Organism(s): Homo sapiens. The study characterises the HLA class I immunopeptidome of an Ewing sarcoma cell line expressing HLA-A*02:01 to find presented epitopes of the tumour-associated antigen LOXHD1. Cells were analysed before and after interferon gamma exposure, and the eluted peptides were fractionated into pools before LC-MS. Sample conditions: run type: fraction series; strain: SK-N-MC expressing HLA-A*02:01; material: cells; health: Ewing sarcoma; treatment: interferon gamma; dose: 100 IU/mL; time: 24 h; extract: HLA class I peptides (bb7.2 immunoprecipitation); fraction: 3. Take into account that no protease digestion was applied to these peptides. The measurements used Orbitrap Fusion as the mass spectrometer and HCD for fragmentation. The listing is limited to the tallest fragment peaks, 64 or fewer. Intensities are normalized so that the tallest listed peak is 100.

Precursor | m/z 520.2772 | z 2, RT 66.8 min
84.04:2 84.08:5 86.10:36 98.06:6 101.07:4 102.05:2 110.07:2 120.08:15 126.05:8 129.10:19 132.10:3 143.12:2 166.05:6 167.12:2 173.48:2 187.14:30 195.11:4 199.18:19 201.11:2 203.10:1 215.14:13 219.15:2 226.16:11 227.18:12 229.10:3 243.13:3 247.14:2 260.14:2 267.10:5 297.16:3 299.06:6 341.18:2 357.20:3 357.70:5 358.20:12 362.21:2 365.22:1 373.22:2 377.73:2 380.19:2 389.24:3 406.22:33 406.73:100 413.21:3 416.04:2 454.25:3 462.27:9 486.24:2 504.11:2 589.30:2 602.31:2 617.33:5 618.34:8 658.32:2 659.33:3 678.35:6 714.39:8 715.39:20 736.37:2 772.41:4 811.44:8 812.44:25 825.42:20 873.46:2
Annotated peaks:
y3+ +KFA: 365.22
y4+ +P: 462.27
y6+ +SE: 678.35
y7+ +F: 825.42
y7++: 413.21
b2+ +TL: 215.14
b3+ +F: 362.21
a2+: 187.14
internal PKF: 373.22
Imm-E-H2O: 84.04
Imm-K-NH3: 84.08
Imm-L/I: 86.10
Imm-E: 102.05
Imm-F: 120.08
Interpretation: TLFSEPKFA
Probability: 98%
Bond coverage: 4 of 8
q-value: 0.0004
Species: Homo sapiens
Order taken from the database: T1-L2, S4-E5, K7-A9